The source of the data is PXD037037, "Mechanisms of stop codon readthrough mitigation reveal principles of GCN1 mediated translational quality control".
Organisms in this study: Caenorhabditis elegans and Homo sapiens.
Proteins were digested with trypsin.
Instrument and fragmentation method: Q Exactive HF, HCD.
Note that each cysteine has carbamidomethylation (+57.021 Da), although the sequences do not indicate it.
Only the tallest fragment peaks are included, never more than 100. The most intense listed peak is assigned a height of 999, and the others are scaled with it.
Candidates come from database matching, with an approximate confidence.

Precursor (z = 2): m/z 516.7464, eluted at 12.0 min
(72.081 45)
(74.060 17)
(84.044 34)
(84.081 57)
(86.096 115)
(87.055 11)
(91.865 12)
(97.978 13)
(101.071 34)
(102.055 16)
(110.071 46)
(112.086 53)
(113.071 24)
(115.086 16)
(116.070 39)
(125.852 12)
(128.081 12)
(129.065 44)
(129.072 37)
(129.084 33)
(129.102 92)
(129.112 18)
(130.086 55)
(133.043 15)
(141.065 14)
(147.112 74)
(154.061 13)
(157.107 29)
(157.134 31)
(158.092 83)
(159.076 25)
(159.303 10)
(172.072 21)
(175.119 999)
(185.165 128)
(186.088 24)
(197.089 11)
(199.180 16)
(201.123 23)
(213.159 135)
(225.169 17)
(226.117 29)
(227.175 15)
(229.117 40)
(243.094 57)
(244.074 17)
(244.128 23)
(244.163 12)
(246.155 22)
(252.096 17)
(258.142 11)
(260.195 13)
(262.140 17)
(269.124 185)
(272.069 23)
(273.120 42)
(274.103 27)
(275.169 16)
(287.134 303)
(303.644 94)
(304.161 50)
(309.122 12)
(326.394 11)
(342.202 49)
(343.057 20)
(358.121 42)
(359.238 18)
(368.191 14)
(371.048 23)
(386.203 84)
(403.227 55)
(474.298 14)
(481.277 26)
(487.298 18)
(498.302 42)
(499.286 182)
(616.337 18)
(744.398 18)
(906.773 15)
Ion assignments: {"imm. E-H2O": 84.044, "imm. L/I": 86.096, "a1": 101.071, "imm. E": 102.055, "imm. R-NH3": 112.086, "imm. R": 129.112, "imm. C(cam)": 133.043, "y1-H2O": 157.107, "y1-NH3": 158.092, "y1": 175.119, "y2": 246.155, "b2-NH3": 272.069, "y3": 359.238, "y4": 487.298, "y5": 616.337, "y6": 744.398}
Match: QCQEQIAR
Posterior probability: 0.99
Not ruled out: none close
Modifications: only the fixed ones | Molecular formula: C40H69N15O15S | Theoretical neutral mass: 1031.4818 Da | Precursor mass error: -3.5 ppm | Explained intensity: 36% | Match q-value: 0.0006 | Order not fixed by the main ion series: Q1-C2